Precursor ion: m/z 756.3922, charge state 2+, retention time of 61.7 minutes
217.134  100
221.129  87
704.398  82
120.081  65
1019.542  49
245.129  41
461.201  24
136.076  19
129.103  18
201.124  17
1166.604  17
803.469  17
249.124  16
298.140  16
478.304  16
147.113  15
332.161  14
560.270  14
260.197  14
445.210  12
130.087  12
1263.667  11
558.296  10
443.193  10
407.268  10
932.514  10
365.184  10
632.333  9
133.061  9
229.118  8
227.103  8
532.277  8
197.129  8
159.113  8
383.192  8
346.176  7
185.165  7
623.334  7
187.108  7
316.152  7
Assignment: TFPFSEVPEAFLK
How sure: 99%
Elemental formula: C74H106N14O20; Precursor mass error: -0.6 ppm; Explained intensity: 90%; Backbone bonds with an ion: 10 of 12; Protein match: NAD(P)H oxidoreductase RTN4IP1, mitochondrial (Rtn4ip1, Q924D0); Residues whose order the peaks leave open: T1-F2, P8-E9
Annotation: 120.081 [F immonium]; 129.103 [y1-H2O]; 130.087 [y1-NH3]; 147.113 [y1]; 197.129 [internal VP]; 201.124 [internal EV-CO]; 217.134 [internal FP-CO]; 221.129 [a2]; 227.103 [internal PE]; 229.118 [internal EV]; 245.129 [internal FP]; 249.124 [b2]; 260.197 [y2]; 298.140 [internal PEA]; 316.152 [internal SEV]; 332.161 [internal PFS]; 346.176 [b3]; 407.268 [y3]; 445.210 [internal PEAF]; 461.201 [internal PFSE]; 478.304 [y4]; 558.296 [internal PEAFL]; 560.270 [internal PFSEV]; 623.334 [y11-H2O²⁺]; 632.333 [y11²⁺]; 704.398 [y6]; 803.469 [y7]; 932.514 [y8]; 1019.542 [y9]; 1166.604 [y10]; 1263.667 [y11]

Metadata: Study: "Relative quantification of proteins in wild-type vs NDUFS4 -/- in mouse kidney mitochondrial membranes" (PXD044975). organism=Mus musculus. Kidney mitochondrial membranes (20 µg) digested with trypsin in 0.5% deoxycholate for 48 h; deoxycholate removed by ethyl acetate extraction; nano C18 reverse-phase LC, 84 min gradient; Q Exactive Plus, HCD top-10 DDA, label-free. Cleaved with trypsin. Frag. method: HCD.